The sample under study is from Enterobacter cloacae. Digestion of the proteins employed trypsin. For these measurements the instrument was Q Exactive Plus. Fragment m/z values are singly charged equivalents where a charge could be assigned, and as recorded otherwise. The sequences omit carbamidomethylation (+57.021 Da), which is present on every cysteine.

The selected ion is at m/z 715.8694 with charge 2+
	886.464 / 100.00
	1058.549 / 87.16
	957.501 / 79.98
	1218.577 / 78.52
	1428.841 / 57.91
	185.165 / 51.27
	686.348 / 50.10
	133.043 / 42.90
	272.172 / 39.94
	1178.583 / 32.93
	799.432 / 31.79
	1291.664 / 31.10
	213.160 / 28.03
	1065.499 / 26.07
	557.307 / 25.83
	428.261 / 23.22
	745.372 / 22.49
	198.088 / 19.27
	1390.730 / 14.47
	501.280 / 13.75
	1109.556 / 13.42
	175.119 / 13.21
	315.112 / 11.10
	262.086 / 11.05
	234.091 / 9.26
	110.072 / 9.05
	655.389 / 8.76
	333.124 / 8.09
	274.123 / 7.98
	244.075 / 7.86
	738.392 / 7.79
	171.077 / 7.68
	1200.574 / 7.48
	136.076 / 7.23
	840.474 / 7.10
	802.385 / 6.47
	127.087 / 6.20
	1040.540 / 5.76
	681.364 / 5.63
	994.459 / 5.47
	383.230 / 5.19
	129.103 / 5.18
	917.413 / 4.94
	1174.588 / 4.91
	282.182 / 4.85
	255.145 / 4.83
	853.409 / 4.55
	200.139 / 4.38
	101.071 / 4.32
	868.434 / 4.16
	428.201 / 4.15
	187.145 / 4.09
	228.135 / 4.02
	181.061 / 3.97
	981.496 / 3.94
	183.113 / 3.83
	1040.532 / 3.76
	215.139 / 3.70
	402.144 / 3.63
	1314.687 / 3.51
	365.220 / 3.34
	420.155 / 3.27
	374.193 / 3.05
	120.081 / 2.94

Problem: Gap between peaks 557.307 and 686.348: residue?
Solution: Measured gap 129.041 versus residue mass 129.043: a match to glutamate (E).

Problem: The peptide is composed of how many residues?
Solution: Number of residues: 13.

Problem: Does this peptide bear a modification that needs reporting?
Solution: Negative.

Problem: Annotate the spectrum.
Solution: {"133.043": "imm(C(cam))", "175.119": "y1+", "185.165": "a2+", "213.160": "b2+", "234.091": "int. CT-CO", "244.075": "int. CT-H2O", "255.145": "y2-NH3+", "262.086": "int. CT", "272.172": "y2+", "274.123": "int. LC", "315.112": "int. CTA-H2O", "333.124": "int. CTA", "420.155": "int. CTAS", "428.261": "y4+", "557.307": "y5+", "686.348": "y6+", "799.432": "y7+", "886.464": "y8+", "957.501": "y9+", "1040.540": "y10-H2O+", "1058.549": "y10+", "1200.574": "y11-H2O+", "1218.577": "y11+"}

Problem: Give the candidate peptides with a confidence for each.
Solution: VLCTASIEEGVPR
Match probability: 0.99